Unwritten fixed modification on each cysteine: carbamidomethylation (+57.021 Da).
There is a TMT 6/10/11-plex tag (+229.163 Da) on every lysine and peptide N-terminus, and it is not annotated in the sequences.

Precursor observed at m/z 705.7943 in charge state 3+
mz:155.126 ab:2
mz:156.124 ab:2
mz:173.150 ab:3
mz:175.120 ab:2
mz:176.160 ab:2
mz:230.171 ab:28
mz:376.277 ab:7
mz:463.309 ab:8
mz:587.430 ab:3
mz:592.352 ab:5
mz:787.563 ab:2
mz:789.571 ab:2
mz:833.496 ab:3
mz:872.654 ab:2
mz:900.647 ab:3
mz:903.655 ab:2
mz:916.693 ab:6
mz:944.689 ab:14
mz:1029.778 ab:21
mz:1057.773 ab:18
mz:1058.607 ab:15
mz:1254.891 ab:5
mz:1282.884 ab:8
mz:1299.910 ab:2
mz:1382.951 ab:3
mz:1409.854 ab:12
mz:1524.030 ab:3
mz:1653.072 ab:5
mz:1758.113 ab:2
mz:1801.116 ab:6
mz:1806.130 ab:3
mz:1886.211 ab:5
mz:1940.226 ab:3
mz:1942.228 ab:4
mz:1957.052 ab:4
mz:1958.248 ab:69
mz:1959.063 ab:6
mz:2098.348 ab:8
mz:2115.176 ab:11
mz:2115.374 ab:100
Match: KKIPQQLESK, probability 99%
Modified residues: only the fixed ones | Explained intensity: 61% | Bond coverage: 7 of 9 | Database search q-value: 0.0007 | Source protein: Eukaryotic translation initiation factor 5B (EIF5B, O60841) | Location: 452-461 | Protein's organism: Homo sapiens | Precursor neutral mass: 2114.361 Da
Explained peaks: whole tag = 230.171; y1 = 376.277; y2 = 463.309; b1 = 587.430; y3 = 592.352; y5 = 833.496; a2 = 916.693; b2 = 944.689; a3 = 1029.778; b3 = 1057.773; y7 = 1058.607; a5 = 1254.891; b5 = 1282.884; b7 = 1524.030; b8 = 1653.072; precursor = 2115.374

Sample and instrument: The analysed material came from Homo sapiens. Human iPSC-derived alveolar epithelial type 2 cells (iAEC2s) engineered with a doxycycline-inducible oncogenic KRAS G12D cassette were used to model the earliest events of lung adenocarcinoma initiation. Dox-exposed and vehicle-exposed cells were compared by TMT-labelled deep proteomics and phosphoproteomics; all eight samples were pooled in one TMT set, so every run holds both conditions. Sample details: strain: iPSC line with NKX2-1 GFP and SFTPC tdTomato reporters; material: iPSC-derived alveolar epithelial type 2 cells; genotype: doxycycline-inducible KRAS G12D in AAVS1; extract: whole proteome; tmt mix: doxycycline vs vehicle. Enzyme used for proteolysis: trypsin. Instrument of acquisition: Q Exactive HF-X. Where isotope peaks gave a fragment's charge, it was converted to its singly charged m/z.